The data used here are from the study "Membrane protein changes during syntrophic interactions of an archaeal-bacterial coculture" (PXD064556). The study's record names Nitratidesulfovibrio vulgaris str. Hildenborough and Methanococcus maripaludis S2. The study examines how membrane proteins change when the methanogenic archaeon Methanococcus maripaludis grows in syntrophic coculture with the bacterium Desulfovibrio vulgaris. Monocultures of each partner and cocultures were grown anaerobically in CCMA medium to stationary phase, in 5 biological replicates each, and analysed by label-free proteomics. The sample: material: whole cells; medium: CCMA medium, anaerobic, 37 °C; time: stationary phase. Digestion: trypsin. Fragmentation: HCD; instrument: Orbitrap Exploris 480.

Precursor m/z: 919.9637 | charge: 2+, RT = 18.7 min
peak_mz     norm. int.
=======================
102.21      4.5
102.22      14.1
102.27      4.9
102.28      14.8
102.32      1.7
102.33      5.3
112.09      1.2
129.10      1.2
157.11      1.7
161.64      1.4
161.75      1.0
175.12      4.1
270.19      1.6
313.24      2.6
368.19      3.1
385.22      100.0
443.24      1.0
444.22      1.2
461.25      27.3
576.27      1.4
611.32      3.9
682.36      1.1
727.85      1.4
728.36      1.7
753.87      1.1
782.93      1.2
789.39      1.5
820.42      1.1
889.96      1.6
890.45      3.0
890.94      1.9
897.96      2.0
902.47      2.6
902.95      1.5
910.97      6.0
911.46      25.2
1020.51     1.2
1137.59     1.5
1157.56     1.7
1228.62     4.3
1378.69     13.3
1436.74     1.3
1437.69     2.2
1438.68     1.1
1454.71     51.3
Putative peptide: RLDPEAHVTMIDQASR (99%)
PTMs: none | Molecular formula: C76H127N25O26S | Theoretical neutral mass: 1837.9105 Da | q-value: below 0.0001 | Protein match: Pyridine nucleotide-disulfide oxidoreductase (DVU_3212, Q726E1) | Residues: 23-38 | Organism: Nitratidesulfovibrio vulgaris | Observed mass: 1837.913 Da | Stretches of unproven order: R1-L2, P4-E5, V8-I11
Identified fragments:
112.09,imm R-NH3
157.11,y1-H2O+
175.12,y1+
270.19,b2+
368.19,b3-NH3+
385.22,b3+
443.24,y4-H2O+
444.22,y4-NH3+
461.25,y4+
576.27,y5+
611.32,b5+
682.36,b6+
727.85,y13++
728.36,y13++ isotope
753.87,b13++
789.39,b14++
910.97,prec-H2O++
911.46,prec-NH3++
1020.51,y9+
1157.56,y10+
1228.62,y11+
1378.69,b12+
1437.69,y13-NH3+
1454.71,y13+